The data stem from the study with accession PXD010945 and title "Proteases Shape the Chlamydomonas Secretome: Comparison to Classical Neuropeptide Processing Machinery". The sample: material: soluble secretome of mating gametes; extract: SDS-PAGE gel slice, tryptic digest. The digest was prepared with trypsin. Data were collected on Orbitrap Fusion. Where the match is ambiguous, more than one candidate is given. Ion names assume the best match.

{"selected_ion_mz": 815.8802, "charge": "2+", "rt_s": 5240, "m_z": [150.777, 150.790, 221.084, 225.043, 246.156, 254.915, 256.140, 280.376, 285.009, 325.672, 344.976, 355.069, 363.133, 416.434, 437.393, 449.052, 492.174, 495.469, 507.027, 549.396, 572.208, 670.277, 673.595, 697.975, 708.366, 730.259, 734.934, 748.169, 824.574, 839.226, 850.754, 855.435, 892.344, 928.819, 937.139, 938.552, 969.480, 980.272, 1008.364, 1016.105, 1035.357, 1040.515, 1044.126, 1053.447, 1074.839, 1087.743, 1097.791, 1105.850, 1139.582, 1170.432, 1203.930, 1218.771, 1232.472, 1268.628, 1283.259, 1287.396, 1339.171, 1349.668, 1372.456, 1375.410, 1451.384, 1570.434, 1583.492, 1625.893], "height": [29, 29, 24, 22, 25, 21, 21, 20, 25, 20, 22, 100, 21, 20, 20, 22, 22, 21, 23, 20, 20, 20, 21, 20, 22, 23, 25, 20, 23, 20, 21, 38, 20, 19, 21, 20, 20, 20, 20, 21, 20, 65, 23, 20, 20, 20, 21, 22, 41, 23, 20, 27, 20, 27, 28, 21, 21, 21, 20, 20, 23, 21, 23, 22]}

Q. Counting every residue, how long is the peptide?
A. Number of residues: 14.

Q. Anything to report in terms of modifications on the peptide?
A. Affirmative: oxidation on M1.

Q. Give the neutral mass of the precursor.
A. First m/z − 1.00728, then × 2: 1629.746 Da.

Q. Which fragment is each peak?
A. 246.156 y2, 708.366 y6, 855.435 y7, 969.480 y8, 1040.515 y9, 1139.582 y10, 1268.628 y11, 363.133 b3, 492.174 b4

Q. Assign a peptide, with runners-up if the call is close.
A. M(+15.99)SQEVANFFVSEAR
Confidence: near certain, 99%

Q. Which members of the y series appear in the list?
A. y2, y6, y7, y8, y9, y10 and y11.

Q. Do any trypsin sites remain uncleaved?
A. None were missed.

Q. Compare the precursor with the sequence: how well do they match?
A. Theoretical m/z 815.8801; mass error +0.1 ppm.